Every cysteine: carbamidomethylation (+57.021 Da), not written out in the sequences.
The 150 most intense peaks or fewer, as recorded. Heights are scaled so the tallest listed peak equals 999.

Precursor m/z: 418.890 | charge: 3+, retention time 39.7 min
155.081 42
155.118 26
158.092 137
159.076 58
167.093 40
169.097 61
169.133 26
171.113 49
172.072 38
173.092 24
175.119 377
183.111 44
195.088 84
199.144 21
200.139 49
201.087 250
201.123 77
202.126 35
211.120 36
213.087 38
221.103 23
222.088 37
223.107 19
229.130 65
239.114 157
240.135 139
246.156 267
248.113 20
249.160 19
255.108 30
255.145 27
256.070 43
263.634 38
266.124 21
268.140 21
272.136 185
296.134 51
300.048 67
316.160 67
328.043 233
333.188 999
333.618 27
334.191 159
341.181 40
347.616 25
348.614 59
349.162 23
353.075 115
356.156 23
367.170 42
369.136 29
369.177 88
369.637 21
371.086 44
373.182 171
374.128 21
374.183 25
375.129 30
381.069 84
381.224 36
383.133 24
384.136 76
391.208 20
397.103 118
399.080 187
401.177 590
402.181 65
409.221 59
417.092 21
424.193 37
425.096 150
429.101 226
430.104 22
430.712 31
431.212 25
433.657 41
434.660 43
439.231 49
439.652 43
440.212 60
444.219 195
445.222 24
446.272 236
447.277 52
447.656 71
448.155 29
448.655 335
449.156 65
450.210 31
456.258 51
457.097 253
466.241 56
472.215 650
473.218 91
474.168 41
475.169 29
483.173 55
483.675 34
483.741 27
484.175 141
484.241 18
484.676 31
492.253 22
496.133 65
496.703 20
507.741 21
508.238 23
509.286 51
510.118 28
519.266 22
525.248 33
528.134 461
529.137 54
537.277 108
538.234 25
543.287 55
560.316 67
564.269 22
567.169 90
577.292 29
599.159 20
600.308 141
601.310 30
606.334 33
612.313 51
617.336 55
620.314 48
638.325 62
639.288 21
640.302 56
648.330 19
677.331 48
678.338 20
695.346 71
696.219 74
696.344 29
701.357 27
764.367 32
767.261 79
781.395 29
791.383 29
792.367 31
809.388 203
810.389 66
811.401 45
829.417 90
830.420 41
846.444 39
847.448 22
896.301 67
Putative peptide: GLTHGATGNISAR (confident, 99%)
Monoisotopic mass: 1253.6476 Da | Explained intensity: 34% | Cleavages seen: 11 of 12 | From protein: 3-oxo-tetronate 4-phosphate decarboxylase (fucA, Q5LQD0) | Location: 21-33 | Protein's organism: Ruegeria pomeroyi | Observed mass: 1253.648 Da
Explained peaks: y1-NH3 at 158.092 | b2 at 171.113 | y1 at 175.119 | y2-NH3 at 229.130 | y2 at 246.156 | HGA internal at 266.124 | THG internal at 296.134 | y3-NH3 at 316.160 | y3 at 333.188 | y3 13C at 334.191 | THGA internal at 367.170 | a4 at 381.224 | b4-H2O at 391.208 | b4 at 409.221 | y4 at 446.272 | y4 13C at 447.277 | b5 at 466.241 | y10-NH3++ at 483.741 | y10-NH3++ 13C at 484.241 | y10++ at 492.253 | a6 at 509.286 | b6-H2O at 519.266 | b6 at 537.277 | y5-NH3 at 543.287 | y5 at 560.316 | y6-NH3 at 600.308 | y6-NH3 13C at 601.310 | y6 at 617.336 | b7-H2O at 620.314 | b7 at 638.325 | b8-H2O at 677.331 | b8-H2O 13C at 678.338 | b8 at 695.346 | b8 13C at 696.344 | y7-NH3 at 701.357 | a9 at 781.395 | b9-H2O at 791.383 | b9-NH3 at 792.367 | b9 at 809.388 | b9 13C at 810.389 | y9-NH3 at 829.417 | y9-NH3 13C at 830.420 | y9 at 846.444 | y9 13C at 847.448

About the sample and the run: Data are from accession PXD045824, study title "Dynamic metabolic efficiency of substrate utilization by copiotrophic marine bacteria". The study's record names Alteromonas macleodii and Ruegeria pomeroyi DSS-3. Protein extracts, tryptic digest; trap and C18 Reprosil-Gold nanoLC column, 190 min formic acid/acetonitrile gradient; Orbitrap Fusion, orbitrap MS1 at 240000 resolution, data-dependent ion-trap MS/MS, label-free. Peptides were generated by digestion with trypsin. The data come from Orbitrap Fusion.